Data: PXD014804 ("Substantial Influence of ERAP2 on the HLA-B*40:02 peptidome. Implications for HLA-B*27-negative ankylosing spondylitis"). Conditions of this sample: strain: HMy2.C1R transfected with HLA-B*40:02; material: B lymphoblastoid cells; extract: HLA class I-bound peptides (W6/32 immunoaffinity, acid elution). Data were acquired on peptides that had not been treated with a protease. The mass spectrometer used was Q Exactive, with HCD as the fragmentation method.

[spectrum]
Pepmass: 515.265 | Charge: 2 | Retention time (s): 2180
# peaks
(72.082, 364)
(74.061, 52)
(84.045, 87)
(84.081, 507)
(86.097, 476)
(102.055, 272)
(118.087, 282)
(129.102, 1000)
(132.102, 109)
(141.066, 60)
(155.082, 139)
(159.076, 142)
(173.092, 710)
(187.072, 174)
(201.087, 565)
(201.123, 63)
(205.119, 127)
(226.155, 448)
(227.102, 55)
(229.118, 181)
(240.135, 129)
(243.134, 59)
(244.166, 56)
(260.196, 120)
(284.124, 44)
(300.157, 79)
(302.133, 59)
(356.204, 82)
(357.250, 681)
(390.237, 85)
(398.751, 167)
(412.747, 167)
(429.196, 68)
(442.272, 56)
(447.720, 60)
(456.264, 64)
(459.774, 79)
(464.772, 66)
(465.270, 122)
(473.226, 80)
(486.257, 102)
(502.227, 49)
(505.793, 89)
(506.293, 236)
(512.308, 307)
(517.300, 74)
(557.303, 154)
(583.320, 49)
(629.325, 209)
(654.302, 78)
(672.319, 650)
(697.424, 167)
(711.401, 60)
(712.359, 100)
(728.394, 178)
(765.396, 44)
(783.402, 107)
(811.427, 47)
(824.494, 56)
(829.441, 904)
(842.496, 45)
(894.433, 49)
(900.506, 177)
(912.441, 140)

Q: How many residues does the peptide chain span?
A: Its length is 9 residues.

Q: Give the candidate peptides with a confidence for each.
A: AETVRPEEV
Reliability: 0.99

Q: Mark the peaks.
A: Imm-V (72.082), Imm-T (74.061), Imm-E-H2O (84.045), Imm-E (102.055), y1 (118.087), a2 (173.092), b2 (201.087), y2-H2O (229.118), b3-H2O (284.124), b3 (302.133), b8-H2O++ (447.720), y4 (473.226), b5 (557.303), y5 (629.325), y6 (728.394), b7-H2O (765.396), b7 (783.402), y7-H2O (811.427), y7 (829.441), b8-H2O (894.433), b8 (912.441)
Likely co-fragmented peptide: GELEKDPKL/2 at m/z 514.79, with y1 (132.102), b2 (187.072), y2 (260.196), b3 (300.157), y3 (357.250), b4 (429.196), b6 (672.319), y7 (842.496)